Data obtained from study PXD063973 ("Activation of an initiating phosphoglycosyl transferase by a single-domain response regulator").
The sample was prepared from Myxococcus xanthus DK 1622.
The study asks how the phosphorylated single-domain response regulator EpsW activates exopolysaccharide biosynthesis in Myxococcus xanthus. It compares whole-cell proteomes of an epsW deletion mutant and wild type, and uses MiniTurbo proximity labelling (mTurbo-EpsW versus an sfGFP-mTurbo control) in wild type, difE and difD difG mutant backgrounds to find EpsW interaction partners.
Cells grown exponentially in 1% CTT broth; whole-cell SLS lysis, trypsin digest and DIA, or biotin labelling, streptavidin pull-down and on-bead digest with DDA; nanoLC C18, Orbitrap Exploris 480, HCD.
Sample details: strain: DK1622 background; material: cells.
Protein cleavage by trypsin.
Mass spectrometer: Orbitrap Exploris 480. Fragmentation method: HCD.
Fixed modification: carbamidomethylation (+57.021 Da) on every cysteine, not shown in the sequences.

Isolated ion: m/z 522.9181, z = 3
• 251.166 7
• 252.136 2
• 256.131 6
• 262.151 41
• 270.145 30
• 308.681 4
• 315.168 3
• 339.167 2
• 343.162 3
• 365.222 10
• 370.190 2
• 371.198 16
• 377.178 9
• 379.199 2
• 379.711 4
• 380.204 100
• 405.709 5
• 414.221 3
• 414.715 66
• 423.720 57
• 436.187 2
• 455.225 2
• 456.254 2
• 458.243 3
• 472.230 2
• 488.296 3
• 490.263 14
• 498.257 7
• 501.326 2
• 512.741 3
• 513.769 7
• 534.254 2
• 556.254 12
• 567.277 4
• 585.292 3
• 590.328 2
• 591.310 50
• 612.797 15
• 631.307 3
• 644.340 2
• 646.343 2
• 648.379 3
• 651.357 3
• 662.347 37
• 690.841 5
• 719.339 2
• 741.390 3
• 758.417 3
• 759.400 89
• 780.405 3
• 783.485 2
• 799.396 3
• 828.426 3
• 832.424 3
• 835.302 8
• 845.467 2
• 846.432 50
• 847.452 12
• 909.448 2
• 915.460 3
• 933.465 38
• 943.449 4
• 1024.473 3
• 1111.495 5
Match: DAGVLSDEEYNAKR
Match probability: 90%
Formula: C65H103N19O26
Calculated mass: 1565.7322 Da
Matched intensity: 8%
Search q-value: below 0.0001
Explained peaks: 315.17 is a4, 343.16 is b4, 455.23 is y7++, 456.25 is b5, 488.30 is y4, 512.74 is y8++, 556.25 is y9++, 612.80 is y10++, 651.36 is y5, 690.84 is y12++, 780.41 is y6, 909.45 is y7, 1024.47 is y8, 1111.50 is y9